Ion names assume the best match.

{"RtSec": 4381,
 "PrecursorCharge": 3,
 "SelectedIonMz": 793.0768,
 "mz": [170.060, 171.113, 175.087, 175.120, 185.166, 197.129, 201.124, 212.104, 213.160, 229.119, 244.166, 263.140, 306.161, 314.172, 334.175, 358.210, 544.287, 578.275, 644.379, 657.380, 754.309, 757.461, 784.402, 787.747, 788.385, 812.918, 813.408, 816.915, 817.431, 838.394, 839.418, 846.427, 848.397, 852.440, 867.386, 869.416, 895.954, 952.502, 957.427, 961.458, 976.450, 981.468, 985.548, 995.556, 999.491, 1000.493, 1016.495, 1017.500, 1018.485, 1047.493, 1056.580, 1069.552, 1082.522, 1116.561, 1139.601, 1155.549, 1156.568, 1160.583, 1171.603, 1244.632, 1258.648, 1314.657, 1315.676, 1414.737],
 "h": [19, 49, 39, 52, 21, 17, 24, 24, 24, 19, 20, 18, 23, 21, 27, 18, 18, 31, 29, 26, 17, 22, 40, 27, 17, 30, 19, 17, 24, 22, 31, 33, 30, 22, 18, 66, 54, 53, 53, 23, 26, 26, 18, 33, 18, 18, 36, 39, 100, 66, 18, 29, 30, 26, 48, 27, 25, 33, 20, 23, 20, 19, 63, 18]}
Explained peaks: -
Plausible peptides: no reliable match
Observed mass: 2376.209 Da

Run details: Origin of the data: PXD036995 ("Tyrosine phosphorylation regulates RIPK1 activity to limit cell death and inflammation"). The sample was obtained from Homo sapiens. Conditions of this sample: strain: HEK293T; material: cells; genotype: overexpression of Flag-tagged human RIPK1; treatment: anti-Flag pull-down of Flag-RIPK1; extract: anti-Flag immunoprecipitate, in-gel tryptic digest. Digest: trypsin. Instrument: Orbitrap Fusion; fragmentation: HCD.